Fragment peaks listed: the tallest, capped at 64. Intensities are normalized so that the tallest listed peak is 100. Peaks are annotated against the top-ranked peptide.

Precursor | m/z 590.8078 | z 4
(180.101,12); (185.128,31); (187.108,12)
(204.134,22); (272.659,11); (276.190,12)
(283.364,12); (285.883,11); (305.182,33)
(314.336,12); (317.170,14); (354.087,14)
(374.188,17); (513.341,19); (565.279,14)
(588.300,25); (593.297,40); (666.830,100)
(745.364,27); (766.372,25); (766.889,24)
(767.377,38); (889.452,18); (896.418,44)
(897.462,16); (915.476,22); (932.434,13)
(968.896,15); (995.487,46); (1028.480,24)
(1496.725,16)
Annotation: 204.134 -> y2, 305.182 -> y3, 588.300 -> y6, 593.297 -> y11++, 666.830 -> y12++, 766.889 -> y14++, 513.341 -> b5, 915.476 -> b9, 187.108 -> y2-NH3, 897.462 -> b9-H2O
Candidate: KTLGLGEESIFSRPEQPADTGK - fairly high, 90%
Precursor error: +0.1 ppm
Intensity explained: 42%
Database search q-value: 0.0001
Protein match: Aconitate hydratase B (acn, Q8KEY9)
Protein positions: 350-371

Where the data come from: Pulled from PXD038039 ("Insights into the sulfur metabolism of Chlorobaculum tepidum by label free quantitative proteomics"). The sample derives from Chlorobaculum tepidum TLS. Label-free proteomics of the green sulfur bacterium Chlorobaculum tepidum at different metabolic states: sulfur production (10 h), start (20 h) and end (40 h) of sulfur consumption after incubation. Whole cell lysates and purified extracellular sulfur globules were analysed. Conditions of this sample: material: whole cell lysate; time: 40 hours post incubation. Digest: trypsin. Fragmentation was carried out by HCD.